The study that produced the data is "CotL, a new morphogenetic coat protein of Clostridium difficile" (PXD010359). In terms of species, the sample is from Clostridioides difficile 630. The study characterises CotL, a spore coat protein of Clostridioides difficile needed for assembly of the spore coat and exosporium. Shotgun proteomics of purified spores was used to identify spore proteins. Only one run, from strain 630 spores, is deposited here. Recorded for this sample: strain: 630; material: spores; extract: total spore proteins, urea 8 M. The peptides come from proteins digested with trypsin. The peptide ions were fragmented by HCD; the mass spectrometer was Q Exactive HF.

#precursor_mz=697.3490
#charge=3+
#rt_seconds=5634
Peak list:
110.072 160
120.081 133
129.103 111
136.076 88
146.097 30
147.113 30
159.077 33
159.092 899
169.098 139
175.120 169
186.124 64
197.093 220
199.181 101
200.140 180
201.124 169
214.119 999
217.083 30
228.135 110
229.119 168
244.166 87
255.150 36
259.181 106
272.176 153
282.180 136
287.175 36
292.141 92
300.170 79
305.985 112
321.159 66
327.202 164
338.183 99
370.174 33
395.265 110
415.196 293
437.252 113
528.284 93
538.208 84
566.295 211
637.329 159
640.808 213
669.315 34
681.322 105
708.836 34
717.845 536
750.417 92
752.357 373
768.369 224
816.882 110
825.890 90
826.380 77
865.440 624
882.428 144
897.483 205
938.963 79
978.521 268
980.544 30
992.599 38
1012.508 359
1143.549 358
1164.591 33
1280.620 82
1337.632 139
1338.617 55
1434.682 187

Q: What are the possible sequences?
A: VNIIDTPGHMDFLAEVYR
Certainty: confident
Close rivals: n/a

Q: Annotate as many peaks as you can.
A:
- 175.12: y1
- 338.18: y2
- 437.25: y3
- 566.30: y4
- 637.33: y5
- 750.42: y6
- 897.48: y7
- 1012.51: y8
- 1143.55: y9
- 1280.62: y10
- 640.81: y10^2
- 1337.63: y11
- 669.32: y11^2
- 1434.68: y12
- 717.85: y12^2
- 768.37: y13^2
- 825.89: y14^2
- 882.43: y15^2
- 938.96: y16^2
- 214.12: b2
- 327.20: b3
- 321.16: y2-17
- 708.84: y12-18^2
- 816.88: y14-18^2
- 197.09: b2-17
- 186.12: a2
- 200.14: int NI-28
- 201.12: int ID-28
- 217.08: int DT
- 228.14: int NI
- 229.12: int ID
- 292.14: int PGH
- 538.21: int PGHMD
- 110.07: imm(H)
- 120.08: imm(F)
- 136.08: imm(Y)

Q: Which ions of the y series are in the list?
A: y1, y2, y3, y4, y5, y6, y7, y8, y9, y10, y11, y12, y13, y14, y15 and y16.

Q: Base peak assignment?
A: The peak at m/z 214.119 comes from b2, that is, the first 2 residues (VN), charge 1+.

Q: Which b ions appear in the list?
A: b2 and b3.

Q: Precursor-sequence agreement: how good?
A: By calculation the m/z is 697.3507, which means an error of -2.4 ppm.